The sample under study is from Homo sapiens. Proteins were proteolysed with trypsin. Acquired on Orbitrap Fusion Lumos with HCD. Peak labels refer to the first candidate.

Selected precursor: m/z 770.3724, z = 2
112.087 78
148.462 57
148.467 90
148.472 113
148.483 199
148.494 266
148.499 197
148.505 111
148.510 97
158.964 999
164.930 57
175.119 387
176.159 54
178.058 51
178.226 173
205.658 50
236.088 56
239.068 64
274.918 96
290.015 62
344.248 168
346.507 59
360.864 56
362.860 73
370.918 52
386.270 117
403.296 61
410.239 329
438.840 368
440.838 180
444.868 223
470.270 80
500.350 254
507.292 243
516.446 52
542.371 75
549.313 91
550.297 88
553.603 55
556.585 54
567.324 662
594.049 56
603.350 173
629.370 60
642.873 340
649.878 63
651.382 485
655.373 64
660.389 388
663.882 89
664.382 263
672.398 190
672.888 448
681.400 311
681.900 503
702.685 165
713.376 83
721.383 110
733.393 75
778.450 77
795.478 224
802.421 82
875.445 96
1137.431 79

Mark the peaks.
112.09 -> immonium R-NH3; 175.12 -> y1; 386.27 -> b1; 470.27 -> y4; 542.37 -> b2; 549.31 -> y5-H2O; 550.30 -> y5-NH3; 567.32 -> y5; 721.38 -> precursor-H3PO4^2; 733.39 -> y7-H3PO4; 875.45 -> b5-H3PO4

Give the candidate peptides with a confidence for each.
(tmt)-RRS(ph)PS(ph)PPPTR
Probability: 0.99

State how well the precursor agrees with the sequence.
Referenced to the computed m/z of 770.3734, the error is -1.3 ppm.

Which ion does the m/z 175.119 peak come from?
m/z 175.119: y1, the last residue (R), charge 1+.

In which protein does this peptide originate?
Serine/arginine repetitive matrix protein 1 (SRRM1, Q8IYB3), residues 547 to 556.

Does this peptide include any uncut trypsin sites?
It contains 2, located after R1 and R2.